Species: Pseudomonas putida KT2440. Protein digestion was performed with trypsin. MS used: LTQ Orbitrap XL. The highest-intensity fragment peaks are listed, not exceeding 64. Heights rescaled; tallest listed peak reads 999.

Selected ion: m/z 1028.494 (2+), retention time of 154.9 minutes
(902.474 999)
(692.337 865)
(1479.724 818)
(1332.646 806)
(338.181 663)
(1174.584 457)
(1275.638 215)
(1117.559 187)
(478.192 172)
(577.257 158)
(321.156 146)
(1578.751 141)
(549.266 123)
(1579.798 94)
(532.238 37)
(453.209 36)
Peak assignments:
  321.16 y2-NH3
  338.18 y2
  453.21 y3
  478.19 b5
  549.27 a6
  577.26 b6
  692.34 y6
  902.47 y8
  1117.56 y10
  1174.58 y11
  1275.64 y12
  1332.65 y13
  1479.72 y14
Peptide call: AGGYEVFGTGSQPLPAADYR
Conf.: 99%
Elemental formula: C92H134N24O30
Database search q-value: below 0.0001
From protein: Oxidoreductase Rmd (rmd, Q88LX7)
Protein's organism: Pseudomonas putida
Neutral mass: 2054.973 Da
Stretches of unproven order: A1-E5, S11-Q12, P13-L14, P15-A17, Y19-R20